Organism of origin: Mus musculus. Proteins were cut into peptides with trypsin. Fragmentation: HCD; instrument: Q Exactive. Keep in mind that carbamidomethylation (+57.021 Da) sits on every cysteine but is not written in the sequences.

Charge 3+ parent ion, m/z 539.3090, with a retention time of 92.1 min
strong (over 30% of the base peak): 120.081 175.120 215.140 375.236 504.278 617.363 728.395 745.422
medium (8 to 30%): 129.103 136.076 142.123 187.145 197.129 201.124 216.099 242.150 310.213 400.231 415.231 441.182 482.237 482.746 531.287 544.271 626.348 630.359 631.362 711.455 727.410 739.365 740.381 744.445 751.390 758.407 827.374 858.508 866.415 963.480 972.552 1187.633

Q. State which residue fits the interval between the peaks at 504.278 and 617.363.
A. That is a gap of 113.085, so it matches leucine or isoleucine (L/I) (residue mass 113.084).

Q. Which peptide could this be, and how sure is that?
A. LTITSQNLQLESLR
P(correct): 0.99
Competing matches: none close

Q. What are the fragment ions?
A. 175.120: y1 | 187.145: a2 | 197.129: b2-H2O | 201.124: SL internal | 215.140: b2 | 216.099: SQ internal | 242.150: LQ internal | 310.213: b3-H2O | 375.236: y3 | 504.278: y4 | 617.363: y5 | 626.348: b6-H2O | 727.410: y6-H2O | 728.395: y6-NH3 | 745.422: y6 | 758.407: b7 | 858.508: y7 | 972.552: y8 | 1187.633: y10

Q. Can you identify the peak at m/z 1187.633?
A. m/z 1187.633: y10, the last 10 residues (SQNLQLESLR), charge 1+.

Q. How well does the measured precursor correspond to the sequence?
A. Since the calculated m/z is 539.3053, the error works out to +6.9 ppm.